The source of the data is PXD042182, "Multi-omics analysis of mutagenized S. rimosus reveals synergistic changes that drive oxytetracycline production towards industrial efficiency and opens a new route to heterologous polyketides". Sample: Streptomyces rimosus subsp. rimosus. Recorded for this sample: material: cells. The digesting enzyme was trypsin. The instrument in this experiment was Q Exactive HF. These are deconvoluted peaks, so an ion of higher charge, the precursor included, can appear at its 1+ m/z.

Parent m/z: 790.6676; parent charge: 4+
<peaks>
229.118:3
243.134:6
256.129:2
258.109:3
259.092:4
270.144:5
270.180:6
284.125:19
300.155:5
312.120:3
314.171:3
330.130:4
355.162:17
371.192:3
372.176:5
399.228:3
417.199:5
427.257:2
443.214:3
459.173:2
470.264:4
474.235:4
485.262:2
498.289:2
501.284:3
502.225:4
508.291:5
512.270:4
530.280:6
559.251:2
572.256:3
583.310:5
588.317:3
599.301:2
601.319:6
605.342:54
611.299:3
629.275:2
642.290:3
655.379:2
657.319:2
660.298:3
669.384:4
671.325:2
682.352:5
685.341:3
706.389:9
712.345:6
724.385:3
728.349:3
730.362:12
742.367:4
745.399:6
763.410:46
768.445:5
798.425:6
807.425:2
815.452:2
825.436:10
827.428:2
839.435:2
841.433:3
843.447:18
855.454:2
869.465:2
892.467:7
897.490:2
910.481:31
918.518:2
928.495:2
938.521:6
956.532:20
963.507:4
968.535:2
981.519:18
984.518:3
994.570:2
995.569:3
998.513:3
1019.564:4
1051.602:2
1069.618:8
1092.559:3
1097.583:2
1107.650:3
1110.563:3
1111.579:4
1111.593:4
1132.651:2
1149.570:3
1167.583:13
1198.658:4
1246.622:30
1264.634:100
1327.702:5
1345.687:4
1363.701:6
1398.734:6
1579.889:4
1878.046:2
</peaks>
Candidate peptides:
1) TSVELAELILEEAEVAVVPGEAFGTPGYLR [0.99]
PTMs: none
Molecular formula: C143H227N33O47
Error: +0.8 ppm
Share of listed intensity explained: 82%
Cleavages seen: 20 of 29
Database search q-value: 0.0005
Protein match: Aminotransferase (SRIMR7_22210, A0ABY3Z8T3)
Neutral mass: 3158.641 Da
Assigned peaks: 229.118: VE internal, 243.134: EL internal, 256.129: GTP internal, 258.109: GEA internal, 259.092: EE internal, 270.144: b3-18, 270.180: VAV internal, 284.125: PGE internal, 300.155: AEV internal, 312.120: EEA-18 internal, 314.171: ELA internal, 330.130: EEA internal, 355.162: PGEA internal, 371.192: AEVA internal, 372.176: LEE internal, 417.199: b4, 427.257: LAEL internal, 443.214: ELAE internal, 459.173: EEAE internal, 485.262: ILEE internal, 508.291: y4, 512.270: b5-18, 530.280: b5, 559.251: PGEAFG internal, 583.310: b6-18, 588.317: y5-17, 601.319: b6, 605.342: y5, 682.352: y13^2+, 706.389: y6, 712.345: b7-18, 730.362: b7, 745.399: y7-18, 763.410: y7, 815.452: a8, 825.436: b8-18, 843.447: b8, 892.467: y8-18, 910.481: y8, 938.521: b9-18, 956.532: b9, 963.507: y9-18, 981.519: y9, 1051.602: b10-18, 1069.618: b10, 1092.559: y10-18, 1110.563: y10, 1149.570: y11-18, 1167.583: y11, 1198.658: b11, 1246.622: y12-18, 1264.634: y12, 1327.702: b12, 1345.687: y13-18, 1363.701: y13, 1398.734: b13